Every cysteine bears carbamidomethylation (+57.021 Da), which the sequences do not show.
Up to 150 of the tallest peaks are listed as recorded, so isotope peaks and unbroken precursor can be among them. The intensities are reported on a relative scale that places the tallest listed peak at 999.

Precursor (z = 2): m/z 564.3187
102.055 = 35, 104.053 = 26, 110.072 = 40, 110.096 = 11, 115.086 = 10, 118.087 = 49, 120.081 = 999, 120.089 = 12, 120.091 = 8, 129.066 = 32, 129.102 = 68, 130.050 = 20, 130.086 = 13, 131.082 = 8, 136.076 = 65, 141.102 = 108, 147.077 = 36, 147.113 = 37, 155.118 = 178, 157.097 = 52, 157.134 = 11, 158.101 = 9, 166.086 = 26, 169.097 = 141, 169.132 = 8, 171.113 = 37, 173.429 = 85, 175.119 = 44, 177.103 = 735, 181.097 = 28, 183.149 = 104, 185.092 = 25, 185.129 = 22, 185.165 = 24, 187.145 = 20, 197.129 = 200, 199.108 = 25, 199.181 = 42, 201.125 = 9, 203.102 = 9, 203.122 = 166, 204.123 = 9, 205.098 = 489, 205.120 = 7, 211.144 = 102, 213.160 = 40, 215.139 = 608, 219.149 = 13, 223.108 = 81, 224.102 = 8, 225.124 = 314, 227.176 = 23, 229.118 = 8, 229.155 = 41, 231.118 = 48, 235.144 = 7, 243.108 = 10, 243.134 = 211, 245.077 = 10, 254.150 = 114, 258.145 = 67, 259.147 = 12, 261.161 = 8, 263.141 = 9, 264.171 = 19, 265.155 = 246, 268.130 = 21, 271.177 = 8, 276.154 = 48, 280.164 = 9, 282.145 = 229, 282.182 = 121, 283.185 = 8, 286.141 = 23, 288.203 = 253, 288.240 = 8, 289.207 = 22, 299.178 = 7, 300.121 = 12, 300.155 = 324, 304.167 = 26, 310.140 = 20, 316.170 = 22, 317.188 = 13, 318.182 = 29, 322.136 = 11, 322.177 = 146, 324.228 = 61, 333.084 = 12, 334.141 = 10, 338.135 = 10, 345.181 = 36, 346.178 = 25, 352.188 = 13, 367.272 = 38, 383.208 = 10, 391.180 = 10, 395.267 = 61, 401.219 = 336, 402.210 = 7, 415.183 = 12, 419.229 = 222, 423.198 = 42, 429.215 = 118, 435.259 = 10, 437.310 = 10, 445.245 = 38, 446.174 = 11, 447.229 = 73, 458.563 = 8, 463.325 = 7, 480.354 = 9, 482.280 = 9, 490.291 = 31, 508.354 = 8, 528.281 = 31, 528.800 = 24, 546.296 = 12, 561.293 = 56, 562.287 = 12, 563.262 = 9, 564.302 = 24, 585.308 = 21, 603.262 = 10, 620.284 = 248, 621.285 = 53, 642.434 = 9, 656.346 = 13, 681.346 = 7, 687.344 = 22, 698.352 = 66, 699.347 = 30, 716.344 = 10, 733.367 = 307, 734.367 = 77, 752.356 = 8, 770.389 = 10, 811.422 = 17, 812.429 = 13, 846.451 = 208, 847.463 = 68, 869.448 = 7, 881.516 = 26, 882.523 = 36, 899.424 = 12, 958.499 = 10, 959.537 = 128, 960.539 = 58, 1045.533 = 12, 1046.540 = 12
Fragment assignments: 175.12 [y1], 288.20 [y2], 620.28 [y5], 733.37 [y6], 846.45 [y7], 959.54 [y8], 528.80 [y9^2], 169.10 [b2], 282.18 [b3], 395.27 [b4], 508.35 [b5], 271.18 [y2-NH3], 603.26 [y5-NH3], 716.34 [y6-NH3], 264.17 [b3-H2O], 141.10 [a2], 367.27 [a4], 480.35 [a5], 283.19 [b3 M+1], 289.21 [y2 M+1], 621.29 [y5 M+1], 734.37 [y6 M+1], 960.54 [y8 M+1]
Hits:
1) APLLLGCDIR	0.50
2) APLLIGCDLR	0.50
I/L variants: identical fragment masses.

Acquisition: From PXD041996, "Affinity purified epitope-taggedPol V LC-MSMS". Sample: Arabidopsis thaliana. Sample details: strain: T87 cell line; material: cultured cells; genotype: stably expressing 3xFLAG-10xHis-NRPE1 and GFP; extract: anti-FLAG affinity purified Pol V complex; medium: JPL3 medium. Enzyme: trypsin. Acquisition details: instrument Q Exactive, fragmentation HCD.